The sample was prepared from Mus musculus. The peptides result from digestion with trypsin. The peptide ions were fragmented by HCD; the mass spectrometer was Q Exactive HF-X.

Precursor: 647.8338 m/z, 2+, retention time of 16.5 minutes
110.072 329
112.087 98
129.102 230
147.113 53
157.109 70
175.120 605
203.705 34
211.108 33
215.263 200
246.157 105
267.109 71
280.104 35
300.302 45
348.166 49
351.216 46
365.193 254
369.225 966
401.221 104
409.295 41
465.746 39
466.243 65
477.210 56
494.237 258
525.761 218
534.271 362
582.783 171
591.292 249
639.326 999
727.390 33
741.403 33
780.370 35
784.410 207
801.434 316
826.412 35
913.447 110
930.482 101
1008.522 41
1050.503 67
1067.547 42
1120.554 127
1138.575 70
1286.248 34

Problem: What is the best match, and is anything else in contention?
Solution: INHEGEVNRAR
Estimated probability: 99%
Competing matches: n/a

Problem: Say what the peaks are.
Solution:
175.120,y1
246.157,y2
801.434,y7
401.221,y7 2+
930.482,y8
465.746,y8 2+
1067.547,y9
534.271,y9 2+
591.292,y10 2+
365.193,b3
494.237,b4
1120.554,b10
157.109,y1-H2O
727.390,y6-NH3
784.410,y7-NH3
913.447,y8-NH3
1050.503,y9-NH3
525.761,y9-NH3 2+
582.783,y10-NH3 2+
211.108,b2-NH3
348.166,b3-NH3
477.210,b4-NH3
466.243,a4
639.326,prec-NH3 2+
267.109,int HE
110.072,Imm-H
112.087,Imm-R-NH3

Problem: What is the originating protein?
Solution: Histone-binding protein RBBP4 (Rbbp4, Q60972), residues 121 to 131 (not unique: other genes encoding it, 1).

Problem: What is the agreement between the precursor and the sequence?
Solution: Error -0.6 ppm vs. calculated m/z 647.8342.

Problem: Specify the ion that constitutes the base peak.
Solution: m/z 639.326 is labelled prec-NH3 2+, which refers to the whole peptide after loss of ammonia.